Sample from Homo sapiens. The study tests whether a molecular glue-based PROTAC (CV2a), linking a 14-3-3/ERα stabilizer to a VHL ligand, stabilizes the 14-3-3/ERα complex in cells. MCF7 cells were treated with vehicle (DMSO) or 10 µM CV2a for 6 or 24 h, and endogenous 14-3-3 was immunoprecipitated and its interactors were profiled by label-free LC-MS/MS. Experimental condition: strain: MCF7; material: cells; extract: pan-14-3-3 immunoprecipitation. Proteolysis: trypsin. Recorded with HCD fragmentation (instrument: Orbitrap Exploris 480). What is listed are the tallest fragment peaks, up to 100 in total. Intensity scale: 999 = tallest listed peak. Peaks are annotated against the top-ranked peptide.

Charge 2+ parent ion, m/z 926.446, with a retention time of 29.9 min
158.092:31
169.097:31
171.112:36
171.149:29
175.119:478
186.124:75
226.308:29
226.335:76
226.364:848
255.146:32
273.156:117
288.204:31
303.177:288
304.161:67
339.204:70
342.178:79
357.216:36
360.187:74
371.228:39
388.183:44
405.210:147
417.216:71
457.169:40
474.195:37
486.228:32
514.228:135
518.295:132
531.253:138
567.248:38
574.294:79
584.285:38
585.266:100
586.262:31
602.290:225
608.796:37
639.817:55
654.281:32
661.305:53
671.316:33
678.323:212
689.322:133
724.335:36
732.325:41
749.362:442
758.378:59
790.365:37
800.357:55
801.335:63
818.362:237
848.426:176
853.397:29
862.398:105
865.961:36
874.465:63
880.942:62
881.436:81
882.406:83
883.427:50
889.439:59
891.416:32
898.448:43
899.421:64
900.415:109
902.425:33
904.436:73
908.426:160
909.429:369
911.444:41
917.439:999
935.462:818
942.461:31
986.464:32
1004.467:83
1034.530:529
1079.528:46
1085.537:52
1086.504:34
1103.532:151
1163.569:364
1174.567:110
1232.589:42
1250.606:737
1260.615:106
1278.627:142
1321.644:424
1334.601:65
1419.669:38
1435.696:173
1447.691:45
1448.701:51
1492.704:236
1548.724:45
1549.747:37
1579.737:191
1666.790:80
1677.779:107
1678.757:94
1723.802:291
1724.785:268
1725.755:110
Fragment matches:
175.119	y1+
304.161	y2+
405.210	y3+
518.295	y4+
678.323	y5+
749.362	y6+
848.426	y7+
935.462	y8+
1034.530	y9+
1163.569	y10+
1250.606	y11+
1321.644	y12+
1435.696	y13+
1492.704	y14+
1579.737	y15+
790.365	y15++
1723.802	y17+
862.398	y17++
186.124	b2+
273.156	b3+
360.187	b4+
531.253	b6+
602.290	b7+
689.322	b8+
818.362	b9+
917.439	b10+
1004.467	b11+
1103.532	b12+
1174.567	b13+
1334.601	b14+
1447.691	b15+
1548.724	b16+
1677.779	b17+
158.092	y1-NH3+
388.183	y3-NH3+
661.305	y5-NH3+
1232.589	y11-H2O+
853.397	y17-H2O++
169.097	b2-NH3+
255.146	b3-H2O+
342.178	b4-H2O+
514.228	b6-NH3+
584.285	b7-H2O+
585.266	b7-NH3+
671.316	b8-H2O+
800.357	b9-H2O+
801.335	b9-NH3+
899.421	b10-H2O+
900.415	b10-NH3+
986.464	b11-H2O+
1086.504	b12-NH3+
574.294	a7+
889.439	a10+
171.112	int(VA)
357.216	int(VSVA)
1448.701	b15+ M+1
Suggested sequence: KGSSGNASEVSVAC[+57.0215]LTER
ID confidence: very high, 99%
Monoisotopic mass: 1850.8792 Da
Explained intensity: 70%
Backbone bonds with an ion: 17 of 17
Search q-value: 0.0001
From protein: Cytospin-A (SPECC1L, Q69YQ0)
Position in protein: 382-399
Observed mass: 1850.877 Da
Order not shown by the fragments: none